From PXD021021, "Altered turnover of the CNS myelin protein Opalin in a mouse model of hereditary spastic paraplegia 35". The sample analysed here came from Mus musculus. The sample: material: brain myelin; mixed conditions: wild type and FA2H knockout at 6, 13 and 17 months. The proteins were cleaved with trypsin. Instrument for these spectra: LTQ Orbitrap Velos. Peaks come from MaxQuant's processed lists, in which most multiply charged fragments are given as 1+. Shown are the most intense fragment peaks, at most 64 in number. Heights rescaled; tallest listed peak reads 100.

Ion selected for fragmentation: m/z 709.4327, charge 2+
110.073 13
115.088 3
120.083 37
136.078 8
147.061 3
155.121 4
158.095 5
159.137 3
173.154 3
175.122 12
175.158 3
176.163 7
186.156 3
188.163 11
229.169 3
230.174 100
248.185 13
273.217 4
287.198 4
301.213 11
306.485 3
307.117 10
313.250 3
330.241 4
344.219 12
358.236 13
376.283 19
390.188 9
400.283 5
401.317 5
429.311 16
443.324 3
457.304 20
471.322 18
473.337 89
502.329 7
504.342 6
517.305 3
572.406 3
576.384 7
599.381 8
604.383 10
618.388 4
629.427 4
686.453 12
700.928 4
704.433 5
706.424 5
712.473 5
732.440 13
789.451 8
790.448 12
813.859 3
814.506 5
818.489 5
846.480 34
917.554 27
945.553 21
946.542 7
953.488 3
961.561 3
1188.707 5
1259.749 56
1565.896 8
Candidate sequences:
1. [TMT6plex]-GGLFQGGVPK[TMT6plex], probability 99%
Mods: a TMT 6/10/11-plex tag on the N-terminus and a TMT 6/10/11-plex tag on K10
Chemical formula: C60[13C]8H110N14[15N]2O16
Precursor mass error: +1.0 ppm
Intensity explained: 58%
Bond coverage: 9 of 9
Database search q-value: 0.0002
Protein: WAS/WASL-interacting protein family member 2 (Wipf2, Q6PEV3)
Protein positions: 85-94
Precursor neutral mass: 1416.851 Da
Residues the ladder does not order: none
Fragment matches: 376.283 is y1, 473.337 is y2, 572.406 is y3, 629.427 is y4, 686.453 is y5, 814.506 is y6, 287.198 is b1, 344.219 is b2, 457.304 is b3, 604.383 is b4, 732.440 is b5, 789.451 is b6, 846.480 is b7, 945.553 is b8, 429.311 is a3, 576.384 is a4, 818.489 is a7, 917.554 is a8, 700.928 is prec-NH3^2, 120.083 is F immonium, 230.174 is cleaved tag